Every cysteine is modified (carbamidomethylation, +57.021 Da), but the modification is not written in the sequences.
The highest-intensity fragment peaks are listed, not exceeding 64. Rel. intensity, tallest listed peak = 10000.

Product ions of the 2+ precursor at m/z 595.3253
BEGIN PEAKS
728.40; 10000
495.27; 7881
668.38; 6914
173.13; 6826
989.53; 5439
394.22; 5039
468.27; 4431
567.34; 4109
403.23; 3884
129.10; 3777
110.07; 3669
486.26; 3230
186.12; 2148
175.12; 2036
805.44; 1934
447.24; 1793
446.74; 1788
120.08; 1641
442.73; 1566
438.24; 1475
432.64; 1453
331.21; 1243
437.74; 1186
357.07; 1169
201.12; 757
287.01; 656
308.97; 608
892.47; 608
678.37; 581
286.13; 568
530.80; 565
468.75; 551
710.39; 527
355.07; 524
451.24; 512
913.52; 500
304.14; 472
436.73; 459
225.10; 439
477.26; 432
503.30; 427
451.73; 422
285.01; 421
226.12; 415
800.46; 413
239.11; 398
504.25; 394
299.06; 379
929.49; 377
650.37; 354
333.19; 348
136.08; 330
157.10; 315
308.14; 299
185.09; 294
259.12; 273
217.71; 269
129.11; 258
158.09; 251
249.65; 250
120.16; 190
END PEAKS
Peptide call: TVPSHTVHGVR, probability 99%
Modified residues: none
Formula: C51H84N18O15
Precursor mass error: -0.3 ppm
Matched intensity: 69%
Source protein: HEPACAM family member 2 (HEPACAM2, A8MVW5)
Organism: Homo sapiens
Residues the ladder does not order: T1-V2, G9-V10
Identified fragments:
BEGIN PEAKS
728.40; 10000 <unknown>
495.27; 7881 <y9++>
668.38; 6914 <y6>
173.13; 6826 <a2>
989.53; 5439 <y9>
394.22; 5039 <y7-H2O++>
468.27; 4431 <y4>
567.34; 4109 <y5>
403.23; 3884 <y7++>
129.10; 3777 <internal GV-CO>
110.07; 3669 <imm. H>
486.26; 3230 <y9-H2O++>
186.12; 2148 <unknown>
175.12; 2036 <y1>
805.44; 1934 <y7>
447.24; 1793 <y8++ M+1>
446.74; 1788 <y8++>
120.08; 1641 <unknown>
442.73; 1566 <unknown>
438.24; 1475 <unknown>
432.64; 1453 <unknown>
331.21; 1243 <y3>
437.74; 1186 <y8-H2O++>
357.07; 1169 <unknown>
201.12; 757 <b2>
287.01; 656 <unknown>
308.97; 608 <unknown>
892.47; 608 <y8>
678.37; 581 <unknown>
286.13; 568 <unknown>
530.80; 565 <unknown>
468.75; 551 <unknown>
710.39; 527 <unknown>
355.07; 524 <unknown>
451.24; 512 <y4-NH3>
913.52; 500 <unknown>
304.14; 472 <unknown>
436.73; 459 <unknown>
225.10; 439 <internal SH>
477.26; 432 <unknown>
503.30; 427 <unknown>
451.73; 422 <unknown>
285.01; 421 <unknown>
226.12; 415 <unknown>
800.46; 413 <unknown>
239.11; 398 <internal HT>
504.25; 394 <unknown>
299.06; 379 <unknown>
929.49; 377 <unknown>
650.37; 354 <y6-H2O>
333.19; 348 <unknown>
136.08; 330 <unknown>
157.10; 315 <internal GV>
308.14; 299 <unknown>
185.09; 294 <internal PS>
259.12; 273 <unknown>
217.71; 269 <unknown>
129.11; 258 <unknown>
158.09; 251 <y1-NH3>
249.65; 250 <unknown>
120.16; 190 <unknown>
END PEAKS

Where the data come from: Sample organism: Homo sapiens. Fragmentation | HCD.